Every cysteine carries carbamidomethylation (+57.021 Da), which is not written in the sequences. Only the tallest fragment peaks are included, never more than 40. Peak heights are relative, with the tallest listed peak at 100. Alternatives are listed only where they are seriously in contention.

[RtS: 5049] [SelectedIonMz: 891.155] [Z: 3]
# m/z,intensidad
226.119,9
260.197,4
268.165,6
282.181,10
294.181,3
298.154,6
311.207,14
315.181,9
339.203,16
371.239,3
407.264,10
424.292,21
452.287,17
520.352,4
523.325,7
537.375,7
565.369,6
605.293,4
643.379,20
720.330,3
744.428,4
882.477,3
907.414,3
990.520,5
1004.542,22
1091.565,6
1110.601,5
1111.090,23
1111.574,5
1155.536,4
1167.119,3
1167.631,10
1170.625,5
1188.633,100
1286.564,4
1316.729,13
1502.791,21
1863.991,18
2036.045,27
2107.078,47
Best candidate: LGPALLAGN[+0.9840]TFIWKPSPYTPNTALK
How sure: good
Other contenders: none
PTMs: deamidation on N9
Intensity explained: 83%
Organism: Sordaria macrospora
Neutral mass: 2670.443 Da
Order not fixed by the main ion series: L1-P3, G8-N9, T10-I12, P17-Y18, P20-A23, L24-K25
Peak identities:
260.20	y2 +LK
643.38	y6
744.43	y7 +T
1004.54	y9 +PY
1091.57	y10 +S
1188.63	y11 +P
1316.73	y12 +K
1502.79	y13 +W
1863.99	y16 +TFI
2036.05	y18 +GN[+0.9840]
2107.08	y19 +A
1110.60	y20^2 +L
1167.12	y21^2 +L
268.17	b3 +LGP
339.20	b4 +A
452.29	b5 +L
565.37	b6 +L
1170.63	y11-H2O
1111.57	b21-H2O^2
311.21	a4
424.29	a5
537.38	a6
226.12	int GPA
282.18	int PAL
315.18	int WK
523.33	int PALLAG

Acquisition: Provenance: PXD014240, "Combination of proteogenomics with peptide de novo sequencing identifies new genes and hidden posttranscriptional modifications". This one is from Sordaria macrospora. The sample: strain: R19027 (wild type); genotype: wild type; genome: PRJNA391581; material: mycelium; time: 7 days; medium: BMM liquid medium; method: trypsin digestion, pH 8. The protease here was trypsin.